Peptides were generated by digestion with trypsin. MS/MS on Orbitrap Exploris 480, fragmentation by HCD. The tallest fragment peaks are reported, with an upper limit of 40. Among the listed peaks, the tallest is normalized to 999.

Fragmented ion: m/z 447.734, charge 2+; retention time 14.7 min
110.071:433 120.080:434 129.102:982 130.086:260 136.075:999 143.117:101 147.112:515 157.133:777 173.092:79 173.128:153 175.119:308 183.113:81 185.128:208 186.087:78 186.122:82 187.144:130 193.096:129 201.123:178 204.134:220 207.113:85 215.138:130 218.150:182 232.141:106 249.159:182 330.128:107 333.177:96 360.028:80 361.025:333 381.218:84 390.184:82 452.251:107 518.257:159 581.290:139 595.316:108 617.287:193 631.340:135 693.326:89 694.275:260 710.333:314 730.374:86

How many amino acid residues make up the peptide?
8 residues in total.

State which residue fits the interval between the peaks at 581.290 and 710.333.
The residue matching the gap of 129.043 is glutamate (E), residue mass 129.043.

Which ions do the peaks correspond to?
y1 +K = 147.112, y2 +A = 218.150, y4 +AY = 452.251, y5 +E = 581.290, y6 +E = 710.333, b2 +AL = 185.128, y1-H2O = 129.102, y1-NH3 = 130.086, y2-NH3 = 201.123, a2 = 157.133, int EEA = 330.128, immonium Y = 136.075

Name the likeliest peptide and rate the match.
#1 ALEEAYAK	confident

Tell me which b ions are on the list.
b2.